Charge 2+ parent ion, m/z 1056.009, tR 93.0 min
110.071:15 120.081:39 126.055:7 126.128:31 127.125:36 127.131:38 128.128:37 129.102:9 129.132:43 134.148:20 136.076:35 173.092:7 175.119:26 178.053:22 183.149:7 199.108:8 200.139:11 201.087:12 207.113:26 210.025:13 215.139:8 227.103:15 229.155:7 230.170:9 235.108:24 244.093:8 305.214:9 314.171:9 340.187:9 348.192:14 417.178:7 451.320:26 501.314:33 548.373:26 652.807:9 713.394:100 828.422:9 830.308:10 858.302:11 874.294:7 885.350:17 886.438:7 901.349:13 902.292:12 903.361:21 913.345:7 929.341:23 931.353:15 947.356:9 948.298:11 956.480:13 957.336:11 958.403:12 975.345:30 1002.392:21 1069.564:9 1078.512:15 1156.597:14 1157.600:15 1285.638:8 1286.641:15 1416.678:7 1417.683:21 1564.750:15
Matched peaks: 175.12 is y1 +R, 501.31 is y4 +LNV, 713.39 is y6 +PD, 828.42 is y7 +D, 956.48 is y8 +Q, 1069.56 is y9 +L, 1156.60 is y10 +S, 1285.64 is y11 +E, 1416.68 is y12 +M, 235.11 is b2 +SF, 348.19 is b3 +I, 207.11 is a2, 314.17 is internal IAE, 120.08 is imm F, 1157.60 is y10 isotope
Putative peptide: SFIAEFMESLQDPDLNVR - 0.99
Theoretical neutral mass: 2110.0041 Da
Matched intensity: 31%
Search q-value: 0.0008
Protein match: Cullin-associated NEDD8-dissociated protein 2 (Cand2, Q6ZQ73)
Protein's organism: Mus musculus
Observed mass: 2110.003 Da
Stretches of unproven order: S1-F2, A4-F6, P13-D14, L15-V17

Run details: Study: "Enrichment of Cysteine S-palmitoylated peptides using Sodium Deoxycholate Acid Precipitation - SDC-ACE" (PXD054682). Species listed for the study: Acyrthosiphon pisum and Mus musculus. Experimental condition: material: tissue membrane protein fraction (pooled TMT mix of six tissues); tmt channels: kidney, heart, brain, liver, brown adipose tissue, white adipose tissue (2 replicates each), tissue mixture; extract: SDC-ACE enriched de-palmitoylated peptides; method: TMTpro labelling, high pH RP fractionation, Orbitrap Exploris 480, HCD; fraction: high pH fraction 03. The proteins were cleaved with trypsin. The fragments were produced by HCD.